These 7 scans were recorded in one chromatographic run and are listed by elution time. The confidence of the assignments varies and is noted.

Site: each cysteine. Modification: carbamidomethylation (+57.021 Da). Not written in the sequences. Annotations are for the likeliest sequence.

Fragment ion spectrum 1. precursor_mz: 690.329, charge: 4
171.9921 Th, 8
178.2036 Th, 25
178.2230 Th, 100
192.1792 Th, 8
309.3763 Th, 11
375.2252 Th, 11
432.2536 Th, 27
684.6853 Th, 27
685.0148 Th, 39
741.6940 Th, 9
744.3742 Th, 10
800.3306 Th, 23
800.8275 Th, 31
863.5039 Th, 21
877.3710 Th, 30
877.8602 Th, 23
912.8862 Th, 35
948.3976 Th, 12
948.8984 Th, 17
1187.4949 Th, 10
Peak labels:
| m/z | ion |
|---|---|
| 863.5039 | y6 |
| 432.2536 | y6++ |
| 685.0148 | y18+++ |
| 1187.4949 | b9 |
| 800.3306 | b13++ |
| 877.3710 | b15++ +PG |
| 912.8862 | b16++ +A |
| 948.3976 | b17++ +A |
| 800.8275 | b13++ iso1 |
| 948.8984 | b17++ iso1 |
Candidates, best first:
- YCRPESQEHPEADPGAAPYLK(gg)TK (medium, 80%)
- YCRPESQEHPEADPGAAPYLKTK(gg) (very low, 10%)
Positional isomers that this scan does not fully resolve.

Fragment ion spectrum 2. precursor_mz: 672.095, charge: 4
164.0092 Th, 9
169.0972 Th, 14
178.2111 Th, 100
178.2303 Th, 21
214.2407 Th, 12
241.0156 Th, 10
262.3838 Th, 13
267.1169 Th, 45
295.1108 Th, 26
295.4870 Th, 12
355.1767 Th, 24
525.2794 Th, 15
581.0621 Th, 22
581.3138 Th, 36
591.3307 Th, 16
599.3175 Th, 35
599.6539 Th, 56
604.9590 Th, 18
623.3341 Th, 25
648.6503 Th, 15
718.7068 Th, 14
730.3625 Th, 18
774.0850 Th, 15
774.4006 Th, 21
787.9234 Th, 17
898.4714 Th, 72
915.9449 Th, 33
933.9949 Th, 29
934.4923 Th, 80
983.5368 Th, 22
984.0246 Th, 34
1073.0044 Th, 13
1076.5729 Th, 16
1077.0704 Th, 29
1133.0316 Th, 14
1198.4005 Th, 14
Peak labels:
| m/z | ion |
|---|---|
| 898.4714 | y14++ |
| 599.3175 | y14+++ |
| 933.9949 | y15++ +A |
| 983.5368 | y16++ +V |
| 1076.5729 | y17++ +W |
| 774.0850 | y19+++ +PA |
| 295.1108 | b2 +MY |
| 267.1169 | a2 |
| 355.1767 | internal PAW |
| 525.2794 | internal PAWVA |
| 599.6539 | y14+++ iso1 |
| 1077.0704 | y17++ iso1 |
Candidates, best first:
- MYAPAWVAPEALQKK(gg)PEDTNRR (low, 50%)
- MYAPAWVAPEALQK(gg)KPEDTNRR (low, 40%)
Positional isomers that this scan does not fully resolve.

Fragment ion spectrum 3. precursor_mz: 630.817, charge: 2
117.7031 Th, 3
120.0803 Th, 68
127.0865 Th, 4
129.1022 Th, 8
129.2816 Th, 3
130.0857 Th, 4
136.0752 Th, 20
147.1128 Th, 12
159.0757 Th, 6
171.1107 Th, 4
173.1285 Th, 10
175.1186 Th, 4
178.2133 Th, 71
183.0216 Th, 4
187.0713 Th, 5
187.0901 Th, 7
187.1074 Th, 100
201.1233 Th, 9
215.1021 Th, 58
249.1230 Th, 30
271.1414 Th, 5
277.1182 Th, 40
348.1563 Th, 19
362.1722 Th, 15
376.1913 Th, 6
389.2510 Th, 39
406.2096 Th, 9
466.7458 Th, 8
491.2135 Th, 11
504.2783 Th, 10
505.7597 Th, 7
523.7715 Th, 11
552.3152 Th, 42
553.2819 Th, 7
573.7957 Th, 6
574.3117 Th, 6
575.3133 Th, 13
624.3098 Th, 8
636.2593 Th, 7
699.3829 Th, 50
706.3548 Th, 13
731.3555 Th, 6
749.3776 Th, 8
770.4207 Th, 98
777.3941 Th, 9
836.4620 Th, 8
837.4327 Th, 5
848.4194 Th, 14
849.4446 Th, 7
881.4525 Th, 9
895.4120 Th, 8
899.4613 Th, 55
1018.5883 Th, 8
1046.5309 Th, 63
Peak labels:
| m/z | ion |
|---|---|
| 147.1128 | y1 +K |
| 389.2510 | y2 +K(gg) |
| 552.3152 | y3 +Y |
| 699.3829 | y4 +F |
| 770.4207 | y5 +A |
| 899.4613 | y6 +E |
| 1046.5309 | y7 +F |
| 523.7715 | y7++ |
| 215.1021 | b2 +DV |
| 362.1722 | b3 +F |
| 491.2135 | b4 +E |
| 129.1022 | y1-H2O |
| 130.0857 | y1-NH3 |
| 881.4525 | y6-H2O |
| 187.1074 | a2 |
| 249.1230 | internal FE-CO |
| 277.1182 | internal FE |
| 348.1563 | internal FEA |
| 406.2096 | internal YK(gg) |
| 624.3098 | internal AFYK(gg) |
| 120.0803 | F immonium |
| 136.0752 | Y immonium |
Candidates, best first:
- DVFEAFYK(gg)K (high, 98%)
Molecular formula: C60H85N13O17
Backbone bonds with an ion: 7 of 8

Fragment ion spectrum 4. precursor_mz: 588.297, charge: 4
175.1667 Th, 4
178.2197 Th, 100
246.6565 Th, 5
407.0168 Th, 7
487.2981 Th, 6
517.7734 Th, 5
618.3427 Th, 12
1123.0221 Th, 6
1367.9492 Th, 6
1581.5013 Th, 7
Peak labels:
| m/z | ion |
|---|---|
| 487.2981 | y4 |
| 618.3427 | y5 +M |
Candidates, best first:
- FYQHK(gg)FPEVEDVVMVNVR (low, 60%)

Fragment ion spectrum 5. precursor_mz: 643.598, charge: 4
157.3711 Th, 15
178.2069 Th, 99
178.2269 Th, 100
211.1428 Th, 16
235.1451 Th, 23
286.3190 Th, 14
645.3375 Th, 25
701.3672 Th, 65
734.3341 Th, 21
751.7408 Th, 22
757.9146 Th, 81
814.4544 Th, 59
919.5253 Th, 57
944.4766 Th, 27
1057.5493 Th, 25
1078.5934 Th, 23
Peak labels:
| m/z | ion |
|---|---|
| 701.3672 | y10++ |
| 757.9146 | y11++ +L |
| 814.4544 | y12++ +L |
| 919.5253 | y14++ +PL |
| 734.3341 | b7 |
| 944.4766 | b9 +PL |
| 1057.5493 | b10 +L |
| 235.1451 | a2 |
| 211.1428 | internal PL |
Candidates, best first:
- VYGPSTEPLLLLEEIEKENK(gg)R (very low, 35%)
- VYGPSTEPLLLLEEIEK(gg)ENKR (very low, 25%)
Positional isomers that this scan does not fully resolve.

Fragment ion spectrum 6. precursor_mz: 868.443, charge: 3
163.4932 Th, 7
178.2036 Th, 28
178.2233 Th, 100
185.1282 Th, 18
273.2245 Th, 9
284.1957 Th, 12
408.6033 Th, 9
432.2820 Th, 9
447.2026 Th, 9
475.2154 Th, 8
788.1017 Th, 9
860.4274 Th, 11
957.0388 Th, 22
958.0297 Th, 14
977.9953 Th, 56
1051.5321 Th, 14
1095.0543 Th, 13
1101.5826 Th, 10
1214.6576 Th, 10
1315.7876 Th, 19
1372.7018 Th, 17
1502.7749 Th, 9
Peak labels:
| m/z | ion |
|---|---|
| 1101.5826 | y8 |
| 1214.6576 | y9 +L |
| 1372.7018 | y11 +SA |
| 977.9953 | y17++ |
| 1051.5321 | y18++ +F |
| 1095.0543 | y19++ +S |
| 185.1282 | b2 +IA |
| 284.1957 | b3 +V |
| 1502.7749 | b15 |
Candidates, best first:
- IAVMSFPAEGVESALK(gg)NNIEDVR (fairly high, 90%)
Molecular formula: C112H183N31O38S
Backbone bonds with an ion: 8 of 22

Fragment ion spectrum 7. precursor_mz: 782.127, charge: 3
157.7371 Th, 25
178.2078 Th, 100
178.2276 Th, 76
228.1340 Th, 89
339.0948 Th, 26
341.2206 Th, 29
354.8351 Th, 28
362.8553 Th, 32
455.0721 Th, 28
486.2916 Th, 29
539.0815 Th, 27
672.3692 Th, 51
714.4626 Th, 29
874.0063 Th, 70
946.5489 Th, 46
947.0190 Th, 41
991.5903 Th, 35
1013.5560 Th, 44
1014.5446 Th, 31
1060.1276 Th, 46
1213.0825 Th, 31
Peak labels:
| m/z | ion |
|---|---|
| 486.2916 | y4 |
| 672.3692 | y5 +W |
| 1013.5560 | y8 +LID |
| 874.0063 | y14++ |
| 228.1340 | b2 +VQ |
| 341.2206 | b3 +L |
Candidates, best first:
- VQLISGPPAK(gg)LLLIDWPELK (fairly high, 90%)
Molecular formula: C111H182N26O29
Backbone bonds with an ion: 6 of 19

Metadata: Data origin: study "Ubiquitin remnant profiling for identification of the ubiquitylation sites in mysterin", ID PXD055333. Material from Homo sapiens was analysed. Sample details: strain: HEK293T; material: cells; extract: K-ε-GG ubiquitin remnant peptide enrichment. The peptides come from proteins digested with trypsin. Instrument: Orbitrap Fusion Lumos, HCD.